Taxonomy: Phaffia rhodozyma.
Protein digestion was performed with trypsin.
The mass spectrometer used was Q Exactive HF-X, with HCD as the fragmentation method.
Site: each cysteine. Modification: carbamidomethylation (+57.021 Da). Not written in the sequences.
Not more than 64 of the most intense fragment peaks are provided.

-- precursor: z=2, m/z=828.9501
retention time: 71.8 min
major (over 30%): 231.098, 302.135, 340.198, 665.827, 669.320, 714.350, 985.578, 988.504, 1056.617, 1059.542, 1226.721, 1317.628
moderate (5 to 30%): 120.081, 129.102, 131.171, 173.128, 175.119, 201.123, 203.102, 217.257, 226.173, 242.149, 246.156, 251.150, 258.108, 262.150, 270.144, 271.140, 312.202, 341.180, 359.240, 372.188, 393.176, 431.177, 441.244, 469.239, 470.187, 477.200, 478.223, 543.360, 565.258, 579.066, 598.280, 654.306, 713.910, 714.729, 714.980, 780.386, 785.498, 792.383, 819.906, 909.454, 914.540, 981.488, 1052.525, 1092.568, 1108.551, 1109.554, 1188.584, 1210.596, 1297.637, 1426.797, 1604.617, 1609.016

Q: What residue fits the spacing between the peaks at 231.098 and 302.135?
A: The step is 71.037; alanine (A) has residue mass 71.037 and matches it.

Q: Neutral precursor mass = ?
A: Mass (neutral) 1655.886 Da, computed as (m/z − 1.00728) × 2.

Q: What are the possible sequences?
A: TEAEGLAAEK[+114.0429]ALLAR
Match confidence: 99%

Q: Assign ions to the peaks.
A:
* 175.119 = y1
* 203.102 = a2
* 231.098 = b2
* 242.149 = int(GLA)
* 246.156 = y2
* 258.108 = int(AEG)
* 302.135 = b3
* 359.240 = y3
* 431.177 = b4
* 470.187 = b5-H2O
* 543.360 = y5
* 654.306 = b7-H2O
* 713.910 = y13(2+)
* 785.498 = y6
* 914.540 = y7
* 985.578 = y8
* 1056.617 = y9
* 1226.721 = y11
* 1426.797 = y13

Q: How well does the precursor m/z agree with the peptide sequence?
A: The m/z should be 828.9494 in theory, so the error is +0.8 ppm.

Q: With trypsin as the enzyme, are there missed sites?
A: No missed cleavages.

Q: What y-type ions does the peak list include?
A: y1, y2, y3, y5, y6, y7, y8, y9, y11 and y13.

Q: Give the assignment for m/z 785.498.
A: Peak at m/z 785.498, assigned y6: the last 6 residues (KALLAR), charge 1+.